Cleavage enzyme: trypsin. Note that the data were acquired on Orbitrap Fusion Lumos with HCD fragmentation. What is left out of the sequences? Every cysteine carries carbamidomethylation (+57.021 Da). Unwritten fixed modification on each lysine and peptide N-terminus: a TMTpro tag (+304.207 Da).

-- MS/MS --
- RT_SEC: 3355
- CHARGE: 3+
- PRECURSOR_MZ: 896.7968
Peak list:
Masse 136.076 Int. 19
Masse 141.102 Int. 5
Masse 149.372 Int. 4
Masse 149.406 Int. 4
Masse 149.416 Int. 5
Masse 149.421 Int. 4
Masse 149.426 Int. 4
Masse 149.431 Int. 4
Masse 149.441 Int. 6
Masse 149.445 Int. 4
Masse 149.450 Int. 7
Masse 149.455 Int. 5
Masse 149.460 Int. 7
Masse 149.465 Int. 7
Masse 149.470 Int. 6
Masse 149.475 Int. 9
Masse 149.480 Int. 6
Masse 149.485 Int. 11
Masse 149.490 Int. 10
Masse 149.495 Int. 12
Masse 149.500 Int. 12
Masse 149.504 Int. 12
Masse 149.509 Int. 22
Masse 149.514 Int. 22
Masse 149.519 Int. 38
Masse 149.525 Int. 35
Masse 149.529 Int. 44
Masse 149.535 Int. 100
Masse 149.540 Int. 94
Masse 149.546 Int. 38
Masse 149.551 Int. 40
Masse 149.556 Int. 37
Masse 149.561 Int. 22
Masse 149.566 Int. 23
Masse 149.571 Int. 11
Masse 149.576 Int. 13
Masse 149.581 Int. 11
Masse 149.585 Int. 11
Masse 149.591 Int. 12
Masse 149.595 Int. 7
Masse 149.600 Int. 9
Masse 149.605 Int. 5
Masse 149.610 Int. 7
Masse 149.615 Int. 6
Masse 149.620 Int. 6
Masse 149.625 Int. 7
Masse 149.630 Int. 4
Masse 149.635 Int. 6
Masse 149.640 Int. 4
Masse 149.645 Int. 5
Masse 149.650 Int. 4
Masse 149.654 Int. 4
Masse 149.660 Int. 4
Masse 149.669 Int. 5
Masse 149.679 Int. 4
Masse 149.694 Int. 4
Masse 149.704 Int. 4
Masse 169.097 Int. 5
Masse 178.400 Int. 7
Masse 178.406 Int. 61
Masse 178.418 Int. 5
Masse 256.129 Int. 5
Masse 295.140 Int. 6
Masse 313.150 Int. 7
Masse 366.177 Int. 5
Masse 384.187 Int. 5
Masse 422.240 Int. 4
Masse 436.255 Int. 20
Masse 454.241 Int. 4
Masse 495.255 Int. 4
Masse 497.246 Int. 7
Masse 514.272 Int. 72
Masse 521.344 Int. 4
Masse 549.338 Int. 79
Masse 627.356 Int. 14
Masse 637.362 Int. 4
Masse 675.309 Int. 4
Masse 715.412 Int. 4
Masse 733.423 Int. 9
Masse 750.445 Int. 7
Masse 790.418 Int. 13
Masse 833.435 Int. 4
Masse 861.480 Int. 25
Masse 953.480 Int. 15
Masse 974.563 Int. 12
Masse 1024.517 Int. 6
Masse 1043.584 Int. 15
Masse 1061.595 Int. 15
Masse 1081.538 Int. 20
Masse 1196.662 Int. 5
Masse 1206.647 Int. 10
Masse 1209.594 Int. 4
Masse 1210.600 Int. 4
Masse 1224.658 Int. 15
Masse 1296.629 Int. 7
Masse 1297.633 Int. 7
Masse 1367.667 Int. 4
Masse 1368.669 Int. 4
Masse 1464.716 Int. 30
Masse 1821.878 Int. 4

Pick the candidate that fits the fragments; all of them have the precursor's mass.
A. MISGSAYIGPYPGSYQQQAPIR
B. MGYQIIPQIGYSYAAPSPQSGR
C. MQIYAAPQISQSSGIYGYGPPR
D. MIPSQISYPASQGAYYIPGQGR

Option: D; peptide: MIPSQISYPASQGAYYIPGQGR.

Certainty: confident, 99%
Annotation:
- Y immonium, 136.08
- int(PAS), 256.13
- int(PSQ-H2O), 295.14
- int(PSQ), 313.15
- int(PASQ), 384.19
- b1, 436.26
- y5-NH3, 497.25
- y5, 514.27
- a2, 521.34
- b2, 549.34
- y6, 627.36
- b4-H2O, 715.41
- b4, 733.42
- y7, 790.42
- b5, 861.48
- y8, 953.48
- b6, 974.56
- y9, 1024.52
- b7-H2O, 1043.58
- b7, 1061.60
- y10, 1081.54
- a8, 1196.66
- b8-H2O, 1206.65
- y11, 1209.59
- y11 M+1, 1210.60
- b8, 1224.66
- y12, 1296.63
- y12 M+1, 1297.63
- y13, 1367.67
- y13 M+1, 1368.67
- y14, 1464.72